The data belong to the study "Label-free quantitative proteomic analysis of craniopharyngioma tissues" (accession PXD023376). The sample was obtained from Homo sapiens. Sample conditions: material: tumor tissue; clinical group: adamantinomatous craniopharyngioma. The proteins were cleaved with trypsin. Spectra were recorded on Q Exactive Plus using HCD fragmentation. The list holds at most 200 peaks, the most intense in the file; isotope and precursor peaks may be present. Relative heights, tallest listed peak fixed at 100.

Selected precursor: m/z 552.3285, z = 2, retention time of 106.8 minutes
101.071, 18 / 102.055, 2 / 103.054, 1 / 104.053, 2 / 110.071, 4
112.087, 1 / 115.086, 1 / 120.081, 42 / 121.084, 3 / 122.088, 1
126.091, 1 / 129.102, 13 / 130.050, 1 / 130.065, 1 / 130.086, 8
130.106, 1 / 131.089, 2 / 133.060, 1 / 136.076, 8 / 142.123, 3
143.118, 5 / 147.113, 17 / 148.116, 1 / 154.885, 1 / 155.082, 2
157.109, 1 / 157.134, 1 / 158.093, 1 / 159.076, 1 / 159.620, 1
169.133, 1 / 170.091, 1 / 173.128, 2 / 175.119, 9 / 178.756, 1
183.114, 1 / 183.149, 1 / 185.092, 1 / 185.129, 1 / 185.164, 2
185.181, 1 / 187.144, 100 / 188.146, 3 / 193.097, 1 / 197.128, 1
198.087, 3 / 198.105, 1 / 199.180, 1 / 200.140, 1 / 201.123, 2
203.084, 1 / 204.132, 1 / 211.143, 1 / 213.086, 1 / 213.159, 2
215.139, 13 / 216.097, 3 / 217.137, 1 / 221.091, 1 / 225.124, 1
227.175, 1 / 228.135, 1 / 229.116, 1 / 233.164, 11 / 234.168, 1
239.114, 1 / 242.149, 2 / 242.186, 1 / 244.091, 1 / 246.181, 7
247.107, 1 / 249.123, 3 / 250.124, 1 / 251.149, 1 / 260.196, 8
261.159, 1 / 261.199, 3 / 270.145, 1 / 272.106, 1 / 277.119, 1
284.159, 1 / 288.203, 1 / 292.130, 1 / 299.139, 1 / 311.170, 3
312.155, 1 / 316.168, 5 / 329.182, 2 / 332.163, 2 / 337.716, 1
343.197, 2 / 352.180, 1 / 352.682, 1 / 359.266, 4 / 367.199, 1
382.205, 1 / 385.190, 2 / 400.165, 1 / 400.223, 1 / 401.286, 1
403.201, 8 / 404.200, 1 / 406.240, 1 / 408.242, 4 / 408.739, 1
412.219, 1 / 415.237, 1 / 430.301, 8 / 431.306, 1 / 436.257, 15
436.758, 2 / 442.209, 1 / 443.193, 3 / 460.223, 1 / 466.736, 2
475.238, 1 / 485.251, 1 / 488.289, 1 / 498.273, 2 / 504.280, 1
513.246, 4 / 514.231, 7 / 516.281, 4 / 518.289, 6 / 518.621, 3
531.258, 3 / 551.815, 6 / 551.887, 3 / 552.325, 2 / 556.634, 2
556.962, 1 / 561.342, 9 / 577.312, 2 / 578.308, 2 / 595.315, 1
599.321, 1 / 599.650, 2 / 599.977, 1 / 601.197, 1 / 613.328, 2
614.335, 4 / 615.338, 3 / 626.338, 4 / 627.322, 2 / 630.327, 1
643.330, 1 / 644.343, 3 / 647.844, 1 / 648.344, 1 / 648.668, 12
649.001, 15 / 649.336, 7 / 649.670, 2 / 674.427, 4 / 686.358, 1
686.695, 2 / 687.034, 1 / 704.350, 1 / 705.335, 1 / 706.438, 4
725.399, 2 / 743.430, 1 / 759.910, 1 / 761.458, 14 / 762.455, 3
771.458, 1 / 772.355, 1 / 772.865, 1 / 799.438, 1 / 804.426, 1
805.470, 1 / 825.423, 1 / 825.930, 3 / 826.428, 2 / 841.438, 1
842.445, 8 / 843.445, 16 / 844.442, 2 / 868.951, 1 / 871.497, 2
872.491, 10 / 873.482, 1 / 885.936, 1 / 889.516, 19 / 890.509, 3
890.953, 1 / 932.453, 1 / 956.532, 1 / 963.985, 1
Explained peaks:
m/z 147.113: y1
m/z 246.181: y2
m/z 359.266: y3
m/z 430.301: y4
m/z 561.342: y5
m/z 674.427: y6
m/z 337.716: y6^2
m/z 761.458: y7
m/z 889.516: y8
m/z 215.139: b2
m/z 343.197: b3
m/z 129.102: y1-H2O
m/z 130.086: y1-NH3
m/z 872.491: y8-NH3
m/z 436.257: y8-H2O^2
m/z 197.128: b2-H2O
m/z 412.219: b4-H2O
m/z 187.144: a2
m/z 552.325: precursor^2
m/z 157.134: int AI-CO
m/z 173.128: int SI-CO
m/z 183.114: int SI-H2O
m/z 185.129: int AI
m/z 185.164: int IV-CO
m/z 198.087: int QS-H2O
m/z 201.123: int SI
m/z 203.084: int MA
m/z 213.159: int IV
m/z 216.097: int QS
m/z 242.149: int IQ
m/z 311.170: int IQS-H2O
m/z 316.168: int IMA
m/z 329.182: int IQS
m/z 332.163: int SIM
m/z 403.201: int SIMA
m/z 415.237: int MAIV
m/z 460.223: int QSIM
m/z 101.071: immonium Q
m/z 104.053: immonium M
m/z 131.089: y1-NH3 isotope
m/z 148.116: y1 isotope
m/z 188.146: a2 isotope
m/z 404.200: int SIMA isotope
m/z 431.306: y4 isotope
m/z 436.758: y8-H2O^2 isotope
m/z 762.455: y7 isotope
Proposed peptides: {"TIQSIMAIVK": 0.99}
Molecular formula: C49H90N12O14S; Intensity explained: 50%; Backbone bonds with an ion: 8 of 9; Precursor neutral mass: 1102.642 Da; Order not shown by the fragments: T1-I2